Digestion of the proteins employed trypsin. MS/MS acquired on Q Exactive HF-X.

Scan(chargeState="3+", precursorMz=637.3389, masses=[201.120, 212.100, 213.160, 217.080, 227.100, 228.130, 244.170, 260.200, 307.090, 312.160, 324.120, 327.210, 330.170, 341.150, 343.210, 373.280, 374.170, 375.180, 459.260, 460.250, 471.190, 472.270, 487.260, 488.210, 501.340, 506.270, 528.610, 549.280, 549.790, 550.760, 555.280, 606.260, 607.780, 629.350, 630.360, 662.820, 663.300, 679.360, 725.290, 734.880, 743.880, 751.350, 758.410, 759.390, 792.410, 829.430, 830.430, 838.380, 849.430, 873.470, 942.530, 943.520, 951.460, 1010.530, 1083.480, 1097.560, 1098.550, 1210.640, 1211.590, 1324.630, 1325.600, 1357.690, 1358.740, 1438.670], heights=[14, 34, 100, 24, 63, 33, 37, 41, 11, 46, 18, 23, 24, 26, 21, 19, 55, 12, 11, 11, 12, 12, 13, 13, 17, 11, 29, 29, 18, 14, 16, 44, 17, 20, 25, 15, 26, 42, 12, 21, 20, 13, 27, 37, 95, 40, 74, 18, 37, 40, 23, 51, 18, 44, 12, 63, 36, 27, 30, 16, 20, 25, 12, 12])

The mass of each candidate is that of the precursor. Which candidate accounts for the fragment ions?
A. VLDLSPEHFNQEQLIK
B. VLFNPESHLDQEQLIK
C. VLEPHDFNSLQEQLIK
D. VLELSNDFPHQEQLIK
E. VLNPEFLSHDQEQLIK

Select E (VLNPEFLSHDQEQLIK).

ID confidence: 99%
Interpreted peaks:
m/z 213.160: b2
m/z 792.410: y13 2+
m/z 1097.560: y9
m/z 374.170: int PEF
m/z 1010.530: y8
m/z 679.360: y11 2+
m/z 260.200: y2
m/z 873.470: y7
m/z 849.430: y14 2+
m/z 528.610: y13 3+
m/z 549.280: y9 2+
m/z 1210.640: y10
m/z 734.880: y12-H2O 2+
m/z 743.880: y12 2+
m/z 373.280: y3
m/z 501.340: y4